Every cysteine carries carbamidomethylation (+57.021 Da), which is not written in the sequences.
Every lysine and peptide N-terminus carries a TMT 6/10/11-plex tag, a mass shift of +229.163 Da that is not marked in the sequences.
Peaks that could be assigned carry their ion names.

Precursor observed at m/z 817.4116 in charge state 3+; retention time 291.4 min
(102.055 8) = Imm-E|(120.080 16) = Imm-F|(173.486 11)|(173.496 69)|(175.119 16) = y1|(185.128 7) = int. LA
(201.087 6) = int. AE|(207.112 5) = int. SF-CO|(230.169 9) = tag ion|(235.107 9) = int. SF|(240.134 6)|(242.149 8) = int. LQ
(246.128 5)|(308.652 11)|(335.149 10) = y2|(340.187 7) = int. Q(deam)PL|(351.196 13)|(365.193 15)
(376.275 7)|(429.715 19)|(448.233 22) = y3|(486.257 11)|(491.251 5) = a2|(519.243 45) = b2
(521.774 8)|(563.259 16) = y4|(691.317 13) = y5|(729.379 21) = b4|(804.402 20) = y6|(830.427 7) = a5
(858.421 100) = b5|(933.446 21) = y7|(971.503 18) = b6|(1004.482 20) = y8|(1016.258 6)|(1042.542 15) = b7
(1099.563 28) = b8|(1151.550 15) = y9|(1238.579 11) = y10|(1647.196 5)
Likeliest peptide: CQ(deam)PLELAGLSFAELQDLCR - 99%
Elemental formula: C103[13C]4H173N26[15N]O34S2
Error: -2.2 ppm
Share of listed intensity explained: 72%
Cleavages seen: 16 of 18
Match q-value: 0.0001
Measured neutral mass: 2449.213 Da

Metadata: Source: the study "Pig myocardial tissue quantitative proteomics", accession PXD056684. Sample organism: Sus scrofa domesticus. Sample details: strain: Large White; material: myocardial tissue. The protease used was trypsin. Instrument: Orbitrap Fusion; fragmentation: HCD.